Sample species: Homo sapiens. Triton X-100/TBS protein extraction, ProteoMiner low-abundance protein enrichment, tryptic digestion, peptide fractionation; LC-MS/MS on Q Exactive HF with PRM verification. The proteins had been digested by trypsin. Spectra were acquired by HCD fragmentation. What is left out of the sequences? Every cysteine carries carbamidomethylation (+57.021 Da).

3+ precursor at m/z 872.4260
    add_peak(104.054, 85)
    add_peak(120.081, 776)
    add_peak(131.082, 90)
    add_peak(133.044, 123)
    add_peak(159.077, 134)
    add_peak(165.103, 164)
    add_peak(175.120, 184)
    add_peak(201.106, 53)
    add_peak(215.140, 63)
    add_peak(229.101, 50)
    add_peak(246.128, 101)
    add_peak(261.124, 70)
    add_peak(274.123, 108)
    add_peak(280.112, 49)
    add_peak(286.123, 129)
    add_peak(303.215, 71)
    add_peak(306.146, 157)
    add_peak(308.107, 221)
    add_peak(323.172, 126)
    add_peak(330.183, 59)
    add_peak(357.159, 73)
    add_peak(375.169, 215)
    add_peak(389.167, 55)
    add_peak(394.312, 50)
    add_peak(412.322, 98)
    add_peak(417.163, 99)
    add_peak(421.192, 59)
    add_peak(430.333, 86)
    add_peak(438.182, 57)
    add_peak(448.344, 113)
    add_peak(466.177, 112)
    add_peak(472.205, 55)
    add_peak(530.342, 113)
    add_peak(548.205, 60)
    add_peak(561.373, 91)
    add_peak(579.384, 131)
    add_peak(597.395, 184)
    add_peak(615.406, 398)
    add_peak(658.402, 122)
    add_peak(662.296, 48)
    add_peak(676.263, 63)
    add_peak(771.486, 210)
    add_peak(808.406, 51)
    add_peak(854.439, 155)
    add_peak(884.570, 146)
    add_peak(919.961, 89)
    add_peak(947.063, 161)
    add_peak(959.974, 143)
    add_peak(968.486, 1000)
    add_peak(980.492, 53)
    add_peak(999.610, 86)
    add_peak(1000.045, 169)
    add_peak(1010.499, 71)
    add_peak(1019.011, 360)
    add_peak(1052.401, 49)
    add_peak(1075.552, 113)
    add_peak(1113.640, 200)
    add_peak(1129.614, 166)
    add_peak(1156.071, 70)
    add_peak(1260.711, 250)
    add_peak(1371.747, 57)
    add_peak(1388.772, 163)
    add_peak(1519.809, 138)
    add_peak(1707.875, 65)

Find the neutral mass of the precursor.
2614.256 Da; that is (m/z − 1.00728) times 3.

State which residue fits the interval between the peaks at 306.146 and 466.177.
The two peaks differ by 160.031; this matches cysteine (C) with carbamidomethylation, residue mass 160.031.

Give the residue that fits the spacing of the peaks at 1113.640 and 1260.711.
The spacing comes out at 147.071. That corresponds to phenylalanine (F), residue mass 147.068.

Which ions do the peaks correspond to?
| m/z | ion |
|---|---|
| 175.12 | y1 |
| 303.22 | y2 |
| 530.34 | y4 |
| 658.40 | y5 |
| 771.49 | y6 |
| 884.57 | y7 |
| 1113.64 | y9 |
| 1260.71 | y10 |
| 1388.77 | y11 |
| 1519.81 | y12 |
| 1707.88 | y14 |
| 854.44 | y14++ |
| 919.96 | y15++ |
| 968.49 | y16++ |
| 1019.01 | y17++ |
| 1075.55 | y18++ |
| 159.08 | b2 |
| 306.15 | b3 |
| 466.18 | b4 |
| 1371.75 | y11-NH3 |
| 959.97 | y16-NH3++ |
| 1010.50 | y17-NH3++ |
| 662.30 | b6-H2O |
| 131.08 | a2 |
| 438.18 | a4 |
| 201.11 | internal-PM-CO |
| 215.14 | internal-LT |
| 229.10 | internal-PM |
| 246.13 | internal-CL-CO |
| 274.12 | internal-CL |
| 280.11 | internal-FC-CO |
| 286.12 | internal-PMG |
| 308.11 | internal-FC |
| 357.16 | internal-CLT-H2O |
| 375.17 | internal-CLT |
| 417.16 | internal-PMGM |
| 421.19 | internal-FCL |
| 548.21 | internal-PMGMM |
| 676.26 | internal-PMGMMQ |
| 104.05 | immonium M |
| 120.08 | immonium F |
| 133.04 | immonium C(cam) |

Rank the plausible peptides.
{"SAFCLTPMGMMQFNDILQNLKR": 0.99}